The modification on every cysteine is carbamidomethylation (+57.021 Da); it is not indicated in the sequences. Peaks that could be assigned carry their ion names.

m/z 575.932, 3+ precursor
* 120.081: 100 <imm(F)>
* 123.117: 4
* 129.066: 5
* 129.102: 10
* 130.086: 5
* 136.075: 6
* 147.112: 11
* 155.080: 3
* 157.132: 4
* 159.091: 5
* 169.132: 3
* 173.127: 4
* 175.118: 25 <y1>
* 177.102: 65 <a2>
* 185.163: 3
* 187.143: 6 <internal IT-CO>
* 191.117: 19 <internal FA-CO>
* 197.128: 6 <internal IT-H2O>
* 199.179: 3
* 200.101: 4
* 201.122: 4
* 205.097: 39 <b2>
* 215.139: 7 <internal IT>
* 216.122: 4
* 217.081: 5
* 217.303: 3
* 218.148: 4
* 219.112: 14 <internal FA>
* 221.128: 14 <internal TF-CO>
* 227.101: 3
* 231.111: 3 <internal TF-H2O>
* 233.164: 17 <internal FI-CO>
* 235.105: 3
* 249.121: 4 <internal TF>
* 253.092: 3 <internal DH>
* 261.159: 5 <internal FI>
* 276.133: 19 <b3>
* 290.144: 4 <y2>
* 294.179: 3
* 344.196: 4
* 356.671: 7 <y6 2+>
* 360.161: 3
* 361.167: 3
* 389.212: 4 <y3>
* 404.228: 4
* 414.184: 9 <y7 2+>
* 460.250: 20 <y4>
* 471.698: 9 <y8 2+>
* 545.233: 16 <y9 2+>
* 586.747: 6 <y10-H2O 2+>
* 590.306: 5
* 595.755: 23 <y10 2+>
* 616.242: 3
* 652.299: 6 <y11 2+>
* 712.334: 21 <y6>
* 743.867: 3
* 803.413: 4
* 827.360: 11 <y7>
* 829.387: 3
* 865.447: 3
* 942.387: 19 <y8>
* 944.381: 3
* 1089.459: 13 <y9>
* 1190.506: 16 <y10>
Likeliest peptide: GFAFITFDDHDAVDR
Assignment confidence: 99%
Alternative assignments: none in contention
Modified residues: none | Explained intensity: 80% | Bonds covered: 12 of 14 | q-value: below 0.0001 | Protein match: Heterogeneous nuclear ribonucleoprotein A1a isoform X1 (hnrnpa1a, A0A8M9QHJ0) | Organism: Danio rerio | Order not shown by the fragments: G1-F2, H10-D11
Likely co-fragmented peptide: AGAFNVWWAK (2+), giving 129.066 b2, 147.112 y1, 200.101 b3, 218.148 y2, 404.228 y3, 590.306 y4, 803.413 y6

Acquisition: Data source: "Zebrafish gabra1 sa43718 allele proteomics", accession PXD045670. Origin (species): Danio rerio. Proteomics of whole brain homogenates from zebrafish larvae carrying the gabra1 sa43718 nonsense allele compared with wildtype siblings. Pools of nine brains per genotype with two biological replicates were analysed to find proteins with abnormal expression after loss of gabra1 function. Sample details: material: whole brain homogenate. Protein cleavage by trypsin. The instrument was Q Exactive.